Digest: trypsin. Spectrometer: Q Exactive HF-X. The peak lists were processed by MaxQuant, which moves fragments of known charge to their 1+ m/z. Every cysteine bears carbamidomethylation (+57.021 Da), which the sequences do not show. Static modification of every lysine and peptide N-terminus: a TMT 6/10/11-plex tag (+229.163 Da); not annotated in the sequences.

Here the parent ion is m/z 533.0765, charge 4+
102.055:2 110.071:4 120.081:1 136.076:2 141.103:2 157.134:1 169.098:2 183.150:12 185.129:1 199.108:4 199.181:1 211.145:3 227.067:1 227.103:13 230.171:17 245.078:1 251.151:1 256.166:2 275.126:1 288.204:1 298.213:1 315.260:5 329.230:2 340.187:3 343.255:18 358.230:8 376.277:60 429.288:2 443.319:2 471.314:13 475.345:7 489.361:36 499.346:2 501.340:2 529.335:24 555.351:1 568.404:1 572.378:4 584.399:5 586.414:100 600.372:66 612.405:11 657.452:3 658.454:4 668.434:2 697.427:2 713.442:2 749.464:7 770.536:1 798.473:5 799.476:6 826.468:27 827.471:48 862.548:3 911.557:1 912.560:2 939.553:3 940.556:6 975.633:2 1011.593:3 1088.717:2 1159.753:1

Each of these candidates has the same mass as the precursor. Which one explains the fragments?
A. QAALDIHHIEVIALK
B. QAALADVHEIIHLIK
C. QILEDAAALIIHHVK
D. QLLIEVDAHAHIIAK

C = QILEDAAALIIHHVK.

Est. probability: 99%
Peak labels: 102.055 [imm E]; 110.071 [imm H]; 230.171 [tag ion]; 256.166 [int. AAL]; 298.213 [int. ALI]; 358.230 [b1]; 376.277 [y1]; 443.319 [a2]; 471.314 [b2]; 475.345 [y2]; 584.399 [b3]; 612.405 [y3]; 713.442 [b4]; 749.464 [y4]; 862.548 [y5]; 975.633 [y6]; 1088.717 [y7]; 1159.753 [y8]